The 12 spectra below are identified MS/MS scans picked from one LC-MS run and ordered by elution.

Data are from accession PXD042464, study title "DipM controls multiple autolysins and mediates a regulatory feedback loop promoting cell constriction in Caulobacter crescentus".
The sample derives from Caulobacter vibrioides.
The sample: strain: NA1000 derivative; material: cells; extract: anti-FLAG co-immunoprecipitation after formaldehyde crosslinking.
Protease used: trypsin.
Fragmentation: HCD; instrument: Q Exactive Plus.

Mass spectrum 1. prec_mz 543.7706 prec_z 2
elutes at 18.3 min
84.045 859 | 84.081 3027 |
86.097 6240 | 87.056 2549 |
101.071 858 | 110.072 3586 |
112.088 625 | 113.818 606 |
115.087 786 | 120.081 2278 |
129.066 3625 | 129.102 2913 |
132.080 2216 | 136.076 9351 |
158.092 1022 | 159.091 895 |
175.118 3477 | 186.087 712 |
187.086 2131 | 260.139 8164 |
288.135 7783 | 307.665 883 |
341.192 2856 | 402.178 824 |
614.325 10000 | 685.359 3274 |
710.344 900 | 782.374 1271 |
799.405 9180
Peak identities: y1 +R = 175.118; y6 = 614.325; y6^2+ = 307.665; y7 +A = 685.359; y8 +N = 799.405; b2 +TW = 288.135; b3 +N = 402.178; y1-NH3 = 158.092; y8-NH3 = 782.374; a2 = 260.139; internal-NA = 186.087; imm N = 87.056; imm R-NH3 = 112.088; imm W = 159.091
Proposed peptide: TWNAPSSPAR (confidence 90%)
Molecular formula: C47H71N15O15; Error: +1.1 ppm; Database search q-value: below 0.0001; Protein match: TspO protein (CCNA_03369, A0A0H3CEQ4); Order taken from the database: T1-W2, P5-A9

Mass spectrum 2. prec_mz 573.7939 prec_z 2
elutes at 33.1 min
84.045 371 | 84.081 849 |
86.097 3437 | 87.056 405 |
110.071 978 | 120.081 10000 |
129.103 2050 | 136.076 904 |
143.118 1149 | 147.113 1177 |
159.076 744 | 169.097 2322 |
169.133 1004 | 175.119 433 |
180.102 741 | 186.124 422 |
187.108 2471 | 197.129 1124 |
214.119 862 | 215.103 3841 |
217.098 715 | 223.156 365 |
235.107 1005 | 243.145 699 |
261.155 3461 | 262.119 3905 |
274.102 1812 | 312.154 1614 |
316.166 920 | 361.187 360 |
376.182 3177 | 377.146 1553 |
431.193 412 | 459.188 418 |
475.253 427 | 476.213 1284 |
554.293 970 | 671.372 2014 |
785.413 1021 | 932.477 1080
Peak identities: y1 +K = 147.113; y3 +GG = 261.155; y4 +D = 376.182; y5 +V = 475.253; y7 +VP = 671.372; y8 +N = 785.413; y9 +F = 932.477; b2 +VD = 215.103; b4 +FN = 476.213; y1-H2O = 129.103; y2-H2O = 186.124; y3-H2O = 243.145; y6-H2O = 554.293; b4-NH3 = 459.188; a2 = 187.108; internal-VP-CO = 169.133; internal-VP = 197.129; internal-NV = 214.119; internal-FN = 262.119; internal-PVD = 312.154; internal-FNV = 361.187; internal-DFN = 377.146; imm K-NH3 = 84.081; imm N = 87.056; imm F = 120.081
Proposed peptide: VDFNVPVDGGK (confidence 99%)
Molecular formula: C51H79N13O17; Error: +1.4 ppm; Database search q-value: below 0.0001; Protein match: Phosphoglycerate kinase (pgk, B8H4J9); Order taken from the database: V1-D2, V5-P6

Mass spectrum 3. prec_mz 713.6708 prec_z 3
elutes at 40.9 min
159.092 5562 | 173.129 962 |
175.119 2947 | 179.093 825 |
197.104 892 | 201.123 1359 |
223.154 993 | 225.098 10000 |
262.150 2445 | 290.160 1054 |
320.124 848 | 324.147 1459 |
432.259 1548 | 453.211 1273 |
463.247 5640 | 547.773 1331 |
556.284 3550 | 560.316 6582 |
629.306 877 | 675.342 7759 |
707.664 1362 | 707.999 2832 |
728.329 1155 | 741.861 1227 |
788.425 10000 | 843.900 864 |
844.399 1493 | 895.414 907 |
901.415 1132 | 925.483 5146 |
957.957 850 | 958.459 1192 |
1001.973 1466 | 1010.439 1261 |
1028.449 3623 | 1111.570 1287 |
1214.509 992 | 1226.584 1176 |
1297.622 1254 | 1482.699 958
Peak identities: y1 +R = 175.119; y2 +S = 262.150; y4 +AV = 432.259; y5 +Q = 560.316; y6 +D = 675.342; y7 +L = 788.425; y8 +H = 925.483; y8^2+ = 463.247; y9 +W = 1111.570; y9^2+ = 556.284; y10 +D = 1226.584; y11 +A = 1297.622; y13 +AN = 1482.699; y13^2+ = 741.861; y15^2+ +GF = 843.900; y16^2+ +D = 901.415; y17^2+ +L = 957.957; b2 +HS = 225.098; b4 +LD = 453.211; b7 +GFA = 728.329; b10 +NAD = 1028.449; b11 +W = 1214.509; y9-NH3^2+ = 547.773; b9-H2O = 895.414; b10-H2O = 1010.439; a2 = 197.104; parent-H2O^3+ = 707.664; parent-NH3^3+ = 707.999; internal-SL-CO = 173.129; internal-SL = 201.123; internal-DGF = 320.124; internal-WH = 324.147; imm W = 159.092; y15^2+ isotope = 844.399; y17^2+ isotope = 958.459
Proposed peptide: HSLDGFANADWHLDQAVSR (confidence 99%)
Molecular formula: C93H135N29O30; Error: -1.1 ppm; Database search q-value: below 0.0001; Protein match: Metal-dependent hydrolase (CCNA_00695, A0A0H3C7L1); Order taken from the database: H1-S2, G5-F6, A16-V17

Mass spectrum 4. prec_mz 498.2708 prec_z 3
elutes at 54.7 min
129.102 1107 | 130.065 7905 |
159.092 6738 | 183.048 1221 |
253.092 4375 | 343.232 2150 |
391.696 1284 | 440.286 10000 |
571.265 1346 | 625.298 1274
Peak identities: y3 +PVK = 343.232; y4 +P = 440.286; b2 +DH = 253.092; y1-H2O = 129.102; imm W = 159.092
Proposed peptide: DHPFGVWTLPPVK (confidence 90%)
Molecular formula: C73H105N17O17; Error: +2.1 ppm; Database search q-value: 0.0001; Protein match: Methyltransferase (CCNA_02340, A0A0H3CA74); Order taken from the database: D1-H2, P3-L9, P11-K13

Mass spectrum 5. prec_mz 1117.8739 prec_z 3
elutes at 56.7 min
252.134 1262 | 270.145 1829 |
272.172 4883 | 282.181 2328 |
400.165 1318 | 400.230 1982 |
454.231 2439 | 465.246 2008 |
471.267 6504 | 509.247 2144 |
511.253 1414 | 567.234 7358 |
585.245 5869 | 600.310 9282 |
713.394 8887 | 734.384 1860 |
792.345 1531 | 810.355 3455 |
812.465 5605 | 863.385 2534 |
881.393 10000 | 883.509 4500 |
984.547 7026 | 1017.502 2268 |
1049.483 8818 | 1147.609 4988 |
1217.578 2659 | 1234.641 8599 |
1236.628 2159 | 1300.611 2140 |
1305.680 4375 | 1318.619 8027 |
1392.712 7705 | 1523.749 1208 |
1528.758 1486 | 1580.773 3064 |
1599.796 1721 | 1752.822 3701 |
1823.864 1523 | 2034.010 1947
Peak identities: y2 +RP = 272.172; y3 +Q = 400.230; y4 +A = 471.267; y5 +E = 600.310; y6 +I = 713.394; y7 +V = 812.465; y9 +TA = 984.547; y10 +Y = 1147.609; y11 +S = 1234.641; y12 +A = 1305.680; y13 +S = 1392.712; y14 +M = 1523.749; y15 +G = 1580.773; y17 +GD = 1752.822; y18 +A = 1823.864; y20 +PL = 2034.010; y20^2+ = 1017.502; b5 = 400.165; b8 +GGA = 585.245; b11 +PGA = 810.355; b12 +A = 881.393; b14 +PA = 1049.483; b16 +PA = 1217.578; b17 +T = 1318.619; b19 +PL = 1528.758; b20 +A = 1599.796; b8-H2O = 567.234; b11-H2O = 792.345; b12-H2O = 863.385; b17-H2O = 1300.611; internal-PAT-H2O = 252.134; internal-PAT = 270.145; internal-PLA = 282.181; internal-PLAGD = 454.231; internal-PGAAPA = 465.246; internal-PLAGDG = 511.253
Proposed peptide: GGPGMGGAPGAAPAPATPLAGDGMSASYTAVIEAQRP (confidence 99%)
Molecular formula: C143H227N41O48S2; Error: -0.7 ppm; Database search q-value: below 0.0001; Protein match: DUF4198 domain-containing protein (CCNA_03157, A0A0H3CE32); Order taken from the database: G1-M5, G6-A8, P9-A11, P13-A14, P15-A16, P18-L19, G21-D22, T29-A30, R36-P37

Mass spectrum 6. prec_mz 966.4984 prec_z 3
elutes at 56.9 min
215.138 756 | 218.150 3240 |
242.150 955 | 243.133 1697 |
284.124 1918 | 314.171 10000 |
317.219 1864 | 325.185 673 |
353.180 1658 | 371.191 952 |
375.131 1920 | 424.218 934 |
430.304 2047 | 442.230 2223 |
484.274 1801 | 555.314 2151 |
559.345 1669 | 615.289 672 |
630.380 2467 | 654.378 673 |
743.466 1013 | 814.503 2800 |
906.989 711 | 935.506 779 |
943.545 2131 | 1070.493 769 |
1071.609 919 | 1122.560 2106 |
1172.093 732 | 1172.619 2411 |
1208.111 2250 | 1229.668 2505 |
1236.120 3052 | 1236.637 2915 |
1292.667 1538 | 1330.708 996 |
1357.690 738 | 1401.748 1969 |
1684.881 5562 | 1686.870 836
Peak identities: y2 +AK = 218.150; y3 +V = 317.219; y4 +I = 430.304; y5 +E = 559.345; y6 +A = 630.380; y7 +L = 743.466; y8 +A = 814.503; y9 +E = 943.545; y10 +Q = 1071.609; y12 +GT = 1229.668; y13 +T = 1330.708; y14 +A = 1401.748; y17 +PAD = 1684.881; y18^2+ +K = 906.989; y19^2+ +G = 935.506; y22^2+ +DC[Carbamidomethyl]V = 1122.560; y23^2+ +V = 1172.093; y25^2+ +GA = 1236.120; y26^2+ +L = 1292.667; b3 +ALE = 314.171; b5 +LG = 484.274; b6 +A = 555.314; b7 +V = 654.378; internal-LE-CO = 215.138; internal-LGA = 242.150; internal-LE = 243.133; internal-PAD = 284.124; internal-ELGA = 371.191; internal-VDC[Carbamidomethyl] = 375.131; internal-QEAL = 442.230
Proposed peptide: ALELGAVDC[Carbamidomethyl]VGKPADATGTQEALAEIVAK (confidence 99%)
Molecular formula: C124H209N33O44S; Error: -4.1 ppm; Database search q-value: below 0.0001; Protein match: Protein-glutamate methylesterase/protein-glutamine glutaminase 1 (cheB1, O87717); Order taken from the database: A1-E3, D8-V10, P13-D15, G18-T19, A28-K29

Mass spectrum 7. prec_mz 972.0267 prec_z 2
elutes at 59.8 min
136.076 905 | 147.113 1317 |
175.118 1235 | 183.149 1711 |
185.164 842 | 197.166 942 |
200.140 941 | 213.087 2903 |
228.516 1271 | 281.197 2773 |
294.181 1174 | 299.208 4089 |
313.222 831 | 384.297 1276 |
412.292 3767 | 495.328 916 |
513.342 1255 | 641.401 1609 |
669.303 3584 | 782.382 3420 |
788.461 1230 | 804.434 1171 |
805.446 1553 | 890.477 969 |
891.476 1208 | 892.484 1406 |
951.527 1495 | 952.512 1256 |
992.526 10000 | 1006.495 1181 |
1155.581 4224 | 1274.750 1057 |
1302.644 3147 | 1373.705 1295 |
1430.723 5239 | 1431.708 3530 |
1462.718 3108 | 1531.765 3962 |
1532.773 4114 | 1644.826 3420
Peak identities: y1 +K = 147.113; y2 +F = 294.181; y6 = 669.303; y7 +L = 782.382; y9 +PI = 992.526; y10 +Y = 1155.581; y11 +F = 1302.644; y12 +A = 1373.705; y13 +G = 1430.723; y14 +T = 1531.765; y15 +L = 1644.826; b2 +KA = 200.140; b3 +V = 299.208; b4 +L = 412.292; b5 +T = 513.342; b7 +GA = 641.401; b8 +F = 788.461; b9 +Y = 951.527; b12 +PIL = 1274.750; b3-H2O = 281.197; b5-H2O = 495.328; b17-NH3^2+ = 890.477; a4 = 384.297; imm Y = 136.076; y14 isotope = 1532.773
Proposed peptide: KAVLTGAFYPILC[Carbamidomethyl]GSAFK (confidence 99%)
Molecular formula: C92H143N21O23S; Error: +0.1 ppm; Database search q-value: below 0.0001; Protein match: Elongation factor G (fusA, B8H414); Order taken from the database: K1-A2, P10-I11, C13-A16

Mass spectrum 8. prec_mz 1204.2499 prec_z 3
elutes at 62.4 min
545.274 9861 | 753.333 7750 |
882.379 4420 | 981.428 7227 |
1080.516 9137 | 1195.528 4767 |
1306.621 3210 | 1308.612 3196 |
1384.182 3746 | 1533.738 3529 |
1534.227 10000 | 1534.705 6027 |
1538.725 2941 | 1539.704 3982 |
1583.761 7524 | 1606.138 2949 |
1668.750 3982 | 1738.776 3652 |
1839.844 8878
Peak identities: y6 = 753.333; y7 +E = 882.379; y8 +V = 981.428; y9 +V = 1080.516; y10 +D = 1195.528; y11 +L = 1308.612; y13 +TE = 1538.725; y15 +AE = 1738.776; y16 +T = 1839.844; y28^2+ = 1533.738; b5 = 545.274; b25-H2O^2+ = 1306.621; y28^2+ isotope = 1534.227
Proposed peptide: AMDKVGNEGVITVEEAKTAETELDVVEGMQFDR (confidence 90%)
Molecular formula: C152H248N40O57S2; Error: +2.8 ppm; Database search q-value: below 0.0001; Protein match: Chaperonin GroEL (groEL, B8H163); Order taken from the database: A1-V5, G6-K17, A19-E20, T21-E22, G28-R33

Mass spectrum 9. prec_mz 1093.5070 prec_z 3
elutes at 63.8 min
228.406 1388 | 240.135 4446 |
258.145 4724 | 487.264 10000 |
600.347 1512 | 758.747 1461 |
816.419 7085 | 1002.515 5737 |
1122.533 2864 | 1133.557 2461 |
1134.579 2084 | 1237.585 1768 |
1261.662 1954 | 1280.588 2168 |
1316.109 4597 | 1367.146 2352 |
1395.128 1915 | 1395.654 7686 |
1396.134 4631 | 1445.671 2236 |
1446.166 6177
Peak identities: y4 = 487.264; y5 +I = 600.347; y7 +SE = 816.419; y9 +SV = 1002.515; y10 +M = 1133.557; y11 +K = 1261.662; y22^2+ = 1280.588; y23^2+ +A = 1316.109; y25^2+ +GT = 1395.128; y26^2+ +T = 1445.671; b3 +LSG = 258.145; b3-H2O = 240.135; y26^2+ isotope = 1446.166
Proposed peptide: LSGMTGTASTEAQEFDDIYKMSVSEIPTNR (confidence 90%)
Molecular formula: C138H220N36O52S2; Error: -3.9 ppm; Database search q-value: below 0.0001; Protein match: Protein translocase subunit SecA (secA, B8H392); Order taken from the database: L1-G3, G6-T7, S9-Y19, S22-V23, S24-E25, P27-R30

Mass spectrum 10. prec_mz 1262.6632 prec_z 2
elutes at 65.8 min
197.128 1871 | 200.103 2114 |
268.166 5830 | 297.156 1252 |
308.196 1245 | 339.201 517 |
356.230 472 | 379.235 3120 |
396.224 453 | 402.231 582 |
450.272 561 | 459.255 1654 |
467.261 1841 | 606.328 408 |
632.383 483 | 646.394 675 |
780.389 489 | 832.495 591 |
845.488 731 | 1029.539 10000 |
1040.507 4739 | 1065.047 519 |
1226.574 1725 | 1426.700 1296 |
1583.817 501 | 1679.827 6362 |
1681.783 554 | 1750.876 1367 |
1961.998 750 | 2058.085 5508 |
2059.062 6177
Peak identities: y4 = 402.231; y5 +G = 459.255; y6 +F = 606.328; y8 +SS = 780.389; y10 +PY = 1040.507; y11 +W = 1226.574; y13 +TV = 1426.700; y16 +PGV = 1679.827; y17 +A = 1750.876; y20 +PPI = 2058.085; y20^2+ = 1029.539; y21^2+ +A = 1065.047; b2 +AQ = 200.103; b3 +P = 297.156; b4 +V = 396.224; b5 +A = 467.261; b9 = 845.488; internal-PV = 197.128; internal-PVA = 268.166; internal-PPI = 308.196; internal-IAPG = 339.201; internal-APPI = 379.235
Proposed peptide: AQPVAPPIAPGVTVWPYSSFGPTGK (confidence 99%)
Molecular formula: C120H178N28O32; Error: -1.7 ppm; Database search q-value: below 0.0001; Protein match: Peptidase, M16 family (CCNA_02721, A0A0H3CCX1); Order taken from the database: A1-Q2, P6-I8, P10-V12, T13-V14, P16-Y17, P22-K25

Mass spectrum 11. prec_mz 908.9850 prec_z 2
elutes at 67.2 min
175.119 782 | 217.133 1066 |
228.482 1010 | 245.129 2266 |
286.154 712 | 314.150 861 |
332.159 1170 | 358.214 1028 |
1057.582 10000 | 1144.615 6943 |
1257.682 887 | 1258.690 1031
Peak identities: y1 +R = 175.119; y9 = 1057.582; y10 +S = 1144.615; y11 +L = 1257.682; internal-PF-CO = 217.133; internal-PF = 245.129; internal-SPF-H2O = 314.150; internal-SPF = 332.159; internal-PFL = 358.214; y11 isotope = 1258.690
Proposed peptide: LDSPFLSPQWTLSVAR (confidence 90%)
Molecular formula: C84H129N21O24; Error: +1.9 ppm; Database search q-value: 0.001; Protein match: GNAT-family holdfast biogenesis protein HfsK (hfsK, A0A0H3CE47); Order taken from the database: L1-F5, P8-A15

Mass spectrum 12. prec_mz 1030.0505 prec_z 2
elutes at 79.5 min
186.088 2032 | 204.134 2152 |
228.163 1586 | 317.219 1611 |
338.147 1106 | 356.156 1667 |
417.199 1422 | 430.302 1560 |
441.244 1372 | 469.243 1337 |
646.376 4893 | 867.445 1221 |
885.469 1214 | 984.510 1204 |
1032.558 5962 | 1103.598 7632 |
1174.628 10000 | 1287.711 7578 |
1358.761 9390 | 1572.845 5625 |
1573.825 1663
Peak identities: y2 +GK = 204.134; y3 +L = 317.219; y4 +L = 430.302; y6 +TD = 646.376; y10 = 1032.558; y11 +A = 1103.598; y12 +A = 1174.628; y13 +L = 1287.711; y14 +A = 1358.761; y16 +DV = 1572.845; b2 +GQ = 186.088; b9 = 885.469; b4-H2O = 356.156; b5-H2O = 469.243; b9-H2O = 867.445; internal-STID = 417.199
Proposed peptide: GQSTIDVALAAGDTITDLLGK (confidence 99%)
Molecular formula: C88H151N23O33; Error: +1.0 ppm; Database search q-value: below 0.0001; Order taken from the database: G1-Q2, S3-I5, D6-V7, G12-I15, T16-D17, G20-K21